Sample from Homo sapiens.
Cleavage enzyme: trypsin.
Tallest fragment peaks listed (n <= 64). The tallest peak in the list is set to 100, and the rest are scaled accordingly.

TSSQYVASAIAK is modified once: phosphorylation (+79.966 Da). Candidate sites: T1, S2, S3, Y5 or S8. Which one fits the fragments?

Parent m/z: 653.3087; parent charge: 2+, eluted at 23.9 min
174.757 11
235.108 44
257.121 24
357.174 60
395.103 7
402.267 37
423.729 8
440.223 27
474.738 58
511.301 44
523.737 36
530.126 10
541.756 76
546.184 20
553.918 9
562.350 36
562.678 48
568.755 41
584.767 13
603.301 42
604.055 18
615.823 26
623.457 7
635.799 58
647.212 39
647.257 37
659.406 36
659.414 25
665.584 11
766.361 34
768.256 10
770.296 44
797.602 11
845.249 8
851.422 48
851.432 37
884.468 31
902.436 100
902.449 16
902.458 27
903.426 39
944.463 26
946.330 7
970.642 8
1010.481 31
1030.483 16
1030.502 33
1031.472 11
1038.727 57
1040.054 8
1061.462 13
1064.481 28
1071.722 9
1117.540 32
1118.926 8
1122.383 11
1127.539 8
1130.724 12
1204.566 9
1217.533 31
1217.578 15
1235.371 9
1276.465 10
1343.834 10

The position is Y5, as in TSSQY[Phospho]VASAIAK. The site that agrees with y8 at 902.436 and y9 at 1030.502 is Y5 and not S3. Judged by y8 at 902.436, y9 at 1030.502 and y10 at 1117.540, the fit is to Y5 and not to S2. The fragment evidence, b5 at 647.212 and y7 at 659.406, agrees with Y5 but not with S8.

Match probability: 99%
Ions assigned: 402.267 [y4]; 659.406 [y7]; 902.436 [y8]; 1030.502 [y9]; 1117.540 [y10]; 1204.566 [y11]; 647.212 [b5]